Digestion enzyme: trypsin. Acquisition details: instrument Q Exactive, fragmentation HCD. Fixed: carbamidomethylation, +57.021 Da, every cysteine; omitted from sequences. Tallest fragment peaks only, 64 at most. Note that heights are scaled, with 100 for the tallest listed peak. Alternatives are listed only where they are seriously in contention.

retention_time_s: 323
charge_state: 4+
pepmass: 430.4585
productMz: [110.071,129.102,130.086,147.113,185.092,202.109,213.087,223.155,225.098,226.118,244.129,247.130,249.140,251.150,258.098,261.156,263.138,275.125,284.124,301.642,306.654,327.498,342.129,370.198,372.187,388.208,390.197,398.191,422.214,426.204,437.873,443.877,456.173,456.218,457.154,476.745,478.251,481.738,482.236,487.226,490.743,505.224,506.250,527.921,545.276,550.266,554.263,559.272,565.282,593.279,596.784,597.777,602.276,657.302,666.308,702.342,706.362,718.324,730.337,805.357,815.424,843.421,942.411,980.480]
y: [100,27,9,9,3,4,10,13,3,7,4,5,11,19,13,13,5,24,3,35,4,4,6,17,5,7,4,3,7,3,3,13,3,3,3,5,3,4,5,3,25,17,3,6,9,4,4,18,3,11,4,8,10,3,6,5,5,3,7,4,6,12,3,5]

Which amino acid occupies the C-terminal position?
K (lysine).

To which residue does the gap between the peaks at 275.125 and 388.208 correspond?
The step is 113.083; leucine or isoleucine (L/I) has residue mass 113.084 and matches it.

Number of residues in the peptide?
It contains 14 residues.

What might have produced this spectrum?
HHLHSPRDHPDENK, secure, 99%

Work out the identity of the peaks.
147.113 is y1 +K, 261.156 is y2 +N, 390.197 is y3 +E, 505.224 is y4 +D, 602.276 is y5 +P, 301.642 is y5^2, 554.263 is y9^2, 597.777 is y10^2 +S, 666.308 is y11^2 +H, 482.236 is y12^3 +L, 527.921 is y13^3 +H, 275.125 is b2 +HH, 388.208 is b3 +L, 263.138 is b4^2 +H, 306.654 is b5^2 +S, 980.480 is b8 +PRD, 490.743 is b8^2, 327.498 is b8^3, 559.272 is b9^2 +H, 443.877 is b11^3 +PD, 129.102 is y1-18, 130.086 is y1-17, 244.129 is y2-17, 372.187 is y3-18, 657.302 is y11-18^2, 370.198 is b3-18, 481.738 is b8-18^2, 550.266 is b9-18^2, 247.130 is a2, 426.204 is precursor-17^4, 185.092 is SP internal, 213.087 is PD internal, 223.155 is HL-28 internal, 225.098 is HS internal, 251.150 is HL internal, 342.129 is PDE internal, 456.173 is PDEN internal, 456.218 is SPRD internal, 478.251 is HSPR internal, 506.250 is PRDH internal, 718.324 is PRDHPD internal, 110.071 is H immonium

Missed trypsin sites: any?
Missed cleavages: 1; C-terminal to R7.

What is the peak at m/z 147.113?
mz=147.113; ion=y1; description=the last residue (K), charge 1+

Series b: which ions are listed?
b2, b3, b4, b5, b8, b9 and b11.

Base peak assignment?
m/z: 110.071 | Ion: H immonium | Description: the immonium ion of histidine